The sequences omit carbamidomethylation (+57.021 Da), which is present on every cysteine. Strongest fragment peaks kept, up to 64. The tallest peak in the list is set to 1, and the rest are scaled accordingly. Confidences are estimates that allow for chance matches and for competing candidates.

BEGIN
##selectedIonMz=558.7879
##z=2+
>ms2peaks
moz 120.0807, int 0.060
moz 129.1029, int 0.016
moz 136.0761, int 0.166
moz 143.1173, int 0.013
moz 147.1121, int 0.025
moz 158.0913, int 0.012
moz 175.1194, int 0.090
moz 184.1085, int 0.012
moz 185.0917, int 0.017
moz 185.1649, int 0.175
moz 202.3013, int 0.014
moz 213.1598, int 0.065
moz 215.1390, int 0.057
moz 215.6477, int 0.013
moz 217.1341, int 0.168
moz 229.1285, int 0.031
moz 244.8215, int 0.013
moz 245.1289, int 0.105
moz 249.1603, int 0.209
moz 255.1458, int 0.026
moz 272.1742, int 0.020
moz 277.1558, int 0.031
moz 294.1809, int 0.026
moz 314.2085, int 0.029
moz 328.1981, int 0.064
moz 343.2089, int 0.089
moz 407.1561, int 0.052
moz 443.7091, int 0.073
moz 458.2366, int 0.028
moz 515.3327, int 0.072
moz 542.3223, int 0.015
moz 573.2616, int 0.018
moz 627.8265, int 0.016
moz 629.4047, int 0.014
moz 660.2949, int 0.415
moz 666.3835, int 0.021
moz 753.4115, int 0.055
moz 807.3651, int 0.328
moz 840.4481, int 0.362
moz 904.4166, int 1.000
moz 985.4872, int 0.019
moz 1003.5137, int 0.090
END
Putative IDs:
1. VLPFSDDAPR | 0.99
Modifications: none
Chemical formula: C50H77N13O16
Monoisotopic mass: 1115.5611 Da
Error: +0.1 ppm
Protein's organism: Trichoplusia ni
Neutral mass: 1115.561 Da
Explained peaks: y1 175.12, y2 272.17, y3 343.21, y4 458.24, y5 573.26, y6 660.29, y7 807.37, y8 904.42, b2 213.16, y1-NH3 158.09, y2-NH3 255.15, y8-H2O++ 443.71, a2 185.16, int(PF-CO) 217.13, int(PF) 245.13, imm. F 120.08

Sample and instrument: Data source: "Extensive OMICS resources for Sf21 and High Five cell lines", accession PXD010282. Species in the dataset: Spodoptera frugiperda and Trichoplusia ni. The sample: strain: High Five; material: cells; extract: tryptic peptides, high pH reversed-phase prefractionated; method: MaxQuant Andromeda peak list, HCD FTMS. Proteins were cut into peptides with trypsin. The software merged each recognised isotope cluster into one peak at charge 1.